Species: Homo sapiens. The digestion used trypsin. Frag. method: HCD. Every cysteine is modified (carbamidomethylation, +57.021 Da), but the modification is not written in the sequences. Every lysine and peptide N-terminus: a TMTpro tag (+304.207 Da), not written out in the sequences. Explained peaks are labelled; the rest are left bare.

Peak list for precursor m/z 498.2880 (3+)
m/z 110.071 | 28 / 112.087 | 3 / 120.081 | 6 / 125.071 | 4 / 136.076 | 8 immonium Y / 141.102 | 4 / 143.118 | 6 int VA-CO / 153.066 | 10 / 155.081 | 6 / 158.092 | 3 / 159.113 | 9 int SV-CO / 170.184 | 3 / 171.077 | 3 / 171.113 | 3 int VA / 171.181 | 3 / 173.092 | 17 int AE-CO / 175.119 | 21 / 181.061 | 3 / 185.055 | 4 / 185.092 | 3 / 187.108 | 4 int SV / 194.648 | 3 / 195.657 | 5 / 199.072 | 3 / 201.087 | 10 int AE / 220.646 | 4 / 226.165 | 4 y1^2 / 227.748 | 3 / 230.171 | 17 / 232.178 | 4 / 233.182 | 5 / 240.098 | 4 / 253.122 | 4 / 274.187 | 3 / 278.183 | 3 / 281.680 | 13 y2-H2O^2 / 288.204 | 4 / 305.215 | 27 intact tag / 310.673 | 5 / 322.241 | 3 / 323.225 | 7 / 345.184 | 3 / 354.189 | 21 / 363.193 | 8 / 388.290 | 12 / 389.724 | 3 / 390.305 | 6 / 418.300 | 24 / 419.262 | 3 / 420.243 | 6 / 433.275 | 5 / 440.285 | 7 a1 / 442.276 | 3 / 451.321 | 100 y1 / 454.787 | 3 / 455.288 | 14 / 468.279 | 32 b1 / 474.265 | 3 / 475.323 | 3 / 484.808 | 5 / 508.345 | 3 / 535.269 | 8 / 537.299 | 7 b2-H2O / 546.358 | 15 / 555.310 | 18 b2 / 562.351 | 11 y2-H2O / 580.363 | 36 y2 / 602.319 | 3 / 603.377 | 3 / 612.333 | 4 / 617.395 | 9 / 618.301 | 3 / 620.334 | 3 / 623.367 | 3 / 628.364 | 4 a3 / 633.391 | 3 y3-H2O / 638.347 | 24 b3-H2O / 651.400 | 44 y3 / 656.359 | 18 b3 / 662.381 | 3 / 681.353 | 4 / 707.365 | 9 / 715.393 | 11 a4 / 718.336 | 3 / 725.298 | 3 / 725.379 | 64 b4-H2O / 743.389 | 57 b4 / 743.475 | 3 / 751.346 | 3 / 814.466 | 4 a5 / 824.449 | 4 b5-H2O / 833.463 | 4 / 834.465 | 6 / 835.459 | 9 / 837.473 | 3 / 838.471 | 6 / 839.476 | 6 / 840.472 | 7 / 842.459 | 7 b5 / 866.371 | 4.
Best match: YSTSVAEK
Match probability: 99%
Not ruled out: none in contention
PTMs: only the fixed ones
Monoisotopic mass: 1491.8430 Da
Error: -0.6 ppm
Bond coverage: 7 of 7
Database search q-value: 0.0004
Organism: Homo sapiens
Residues whose order the peaks leave open: none